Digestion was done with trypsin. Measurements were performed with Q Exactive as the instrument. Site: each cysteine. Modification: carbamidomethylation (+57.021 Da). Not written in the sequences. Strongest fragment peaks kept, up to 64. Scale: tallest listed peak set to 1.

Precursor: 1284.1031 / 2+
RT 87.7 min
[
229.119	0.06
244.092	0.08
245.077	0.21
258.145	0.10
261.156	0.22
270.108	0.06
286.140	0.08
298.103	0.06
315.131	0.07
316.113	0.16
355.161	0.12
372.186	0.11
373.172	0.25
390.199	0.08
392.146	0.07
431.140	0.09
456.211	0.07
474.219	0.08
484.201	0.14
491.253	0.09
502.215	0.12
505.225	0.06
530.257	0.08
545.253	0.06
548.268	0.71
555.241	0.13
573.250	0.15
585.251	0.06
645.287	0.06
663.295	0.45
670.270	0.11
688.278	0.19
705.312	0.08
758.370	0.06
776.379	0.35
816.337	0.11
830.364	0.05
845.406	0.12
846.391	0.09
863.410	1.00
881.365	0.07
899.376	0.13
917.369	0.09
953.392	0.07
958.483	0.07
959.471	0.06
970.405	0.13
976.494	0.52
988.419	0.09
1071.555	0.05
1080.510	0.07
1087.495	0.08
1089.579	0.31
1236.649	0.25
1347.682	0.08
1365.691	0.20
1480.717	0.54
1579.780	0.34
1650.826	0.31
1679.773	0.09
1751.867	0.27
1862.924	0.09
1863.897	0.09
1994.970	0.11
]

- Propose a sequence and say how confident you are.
  SGLDEADQTAVDEFLLSLDGTENK, near certain

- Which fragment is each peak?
  229.119  internal-LD
244.092  internal-DQ
245.077  internal-DE
258.145  b3
261.156  y2
286.140  internal-GLD
298.103  internal-DEA-H2O
315.131  internal-ADQ
316.113  internal-DEA
355.161  b4-H2O
372.186  y3-H2O
373.172  b4
390.199  y3
392.146  internal-DEF
431.140  internal-DEAD
474.219  y4-NH3
484.201  b5-H2O
502.215  b5
530.257  y5-H2O
545.253  a6
548.268  y5
555.241  b6-H2O
573.250  b6
645.287  y6-H2O
663.295  y6
670.270  b7-H2O
688.278  b7
758.370  y7-H2O
776.379  y7
816.337  b8
845.406  y8-H2O
846.391  y8-NH3
863.410  y8
899.376  b9-H2O
958.483  y9-H2O
959.471  y9-NH3
970.405  b10-H2O
976.494  y9
988.419  b10
1087.495  b11
1089.579  y10
1236.649  y11
1347.682  y12-H2O
1365.691  y12
1480.717  y13
1579.780  y14
1650.826  y15
1751.867  y16
1994.970  y18

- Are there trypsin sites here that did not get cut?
  Count: 0.

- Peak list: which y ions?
  y2, y3, y5, y6, y7, y8, y9, y10, y11, y12, y13, y14, y15, y16 and y18.

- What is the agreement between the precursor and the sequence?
  Error -0.2 ppm vs. calculated m/z 1284.1034.